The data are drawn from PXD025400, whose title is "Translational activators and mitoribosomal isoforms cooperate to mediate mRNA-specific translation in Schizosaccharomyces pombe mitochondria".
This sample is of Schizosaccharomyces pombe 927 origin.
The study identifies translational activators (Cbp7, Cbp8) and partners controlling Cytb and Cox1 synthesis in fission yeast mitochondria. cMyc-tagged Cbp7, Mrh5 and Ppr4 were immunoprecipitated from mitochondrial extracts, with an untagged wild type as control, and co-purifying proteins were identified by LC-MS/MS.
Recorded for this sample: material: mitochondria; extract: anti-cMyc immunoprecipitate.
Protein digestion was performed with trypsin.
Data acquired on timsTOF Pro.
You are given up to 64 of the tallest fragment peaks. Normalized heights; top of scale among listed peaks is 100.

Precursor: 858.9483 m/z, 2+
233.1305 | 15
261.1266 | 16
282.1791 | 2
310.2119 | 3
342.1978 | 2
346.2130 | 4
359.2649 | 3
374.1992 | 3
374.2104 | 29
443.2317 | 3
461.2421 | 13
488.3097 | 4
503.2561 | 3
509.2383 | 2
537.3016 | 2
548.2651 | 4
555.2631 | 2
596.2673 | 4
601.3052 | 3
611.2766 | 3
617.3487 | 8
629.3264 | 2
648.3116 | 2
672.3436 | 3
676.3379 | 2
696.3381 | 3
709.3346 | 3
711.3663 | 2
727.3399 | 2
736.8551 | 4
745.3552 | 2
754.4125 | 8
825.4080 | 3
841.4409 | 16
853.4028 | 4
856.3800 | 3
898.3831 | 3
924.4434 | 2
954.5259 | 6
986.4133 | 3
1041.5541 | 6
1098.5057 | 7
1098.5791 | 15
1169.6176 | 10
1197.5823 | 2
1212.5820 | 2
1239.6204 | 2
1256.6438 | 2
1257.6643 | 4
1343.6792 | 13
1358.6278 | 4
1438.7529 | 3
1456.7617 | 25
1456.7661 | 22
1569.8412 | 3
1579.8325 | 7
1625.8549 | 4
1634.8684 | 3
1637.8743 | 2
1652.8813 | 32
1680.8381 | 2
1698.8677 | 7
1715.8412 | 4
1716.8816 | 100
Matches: {"M[Oxidation]IISSAGSISHEELVK": "99%"}
Modifications: oxidation on M1; Chemical formula: C73H125N19O26S; Protein: Probable mitochondrial-processing peptidase subunit beta (qcr1, Q9P7X1); Taxon: Schizosaccharomyces pombe; Measured neutral mass: 1715.882 Da; Residues the ladder does not order: L14-K16
Fragment ions:
233.1305 | 15 <a2>
261.1266 | 16 <b2>
282.1791 | 2 <none>
310.2119 | 3 <b3-CH4SO>
342.1978 | 2 <none>
346.2130 | 4 <a3>
359.2649 | 3 <y3>
374.1992 | 3 <none>
374.2104 | 29 <b3>
443.2317 | 3 <b4-H2O>
461.2421 | 13 <b4>
488.3097 | 4 <y4>
503.2561 | 3 <none>
509.2383 | 2 <internal-HEEL>
537.3016 | 2 <none>
548.2651 | 4 <none>
555.2631 | 2 <none>
596.2673 | 4 <none>
601.3052 | 3 <b6-H2O>
611.2766 | 3 <none>
617.3487 | 8 <y5>
629.3264 | 2 <none>
648.3116 | 2 <none>
672.3436 | 3 <y13++>
676.3379 | 2 <b7>
696.3381 | 3 <none>
709.3346 | 3 <none>
711.3663 | 2 <none>
727.3399 | 2 <none>
736.8551 | 4 <none>
745.3552 | 2 <b8-H2O>
754.4125 | 8 <y6>
825.4080 | 3 <none>
841.4409 | 16 <y7>
853.4028 | 4 <none>
856.3800 | 3 <none>
898.3831 | 3 <none>
924.4434 | 2 <none>
954.5259 | 6 <y8>
986.4133 | 3 <none>
1041.5541 | 6 <y9>
1098.5057 | 7 <none>
1098.5791 | 15 <y10>
1169.6176 | 10 <y11>
1197.5823 | 2 <none>
1212.5820 | 2 <none>
1239.6204 | 2 <y12-NH3>
1256.6438 | 2 <y12>
1257.6643 | 4 <none>
1343.6792 | 13 <y13>
1358.6278 | 4 <b13>
1438.7529 | 3 <y14-H2O>
1456.7617 | 25 <none>
1456.7661 | 22 <y14>
1569.8412 | 3 <y15>
1579.8325 | 7 <none>
1625.8549 | 4 <none>
1634.8684 | 3 <none>
1637.8743 | 2 <none>
1652.8813 | 32 <none>
1680.8381 | 2 <none>
1698.8677 | 7 <none>
1715.8412 | 4 <none>
1716.8816 | 100 <precursor>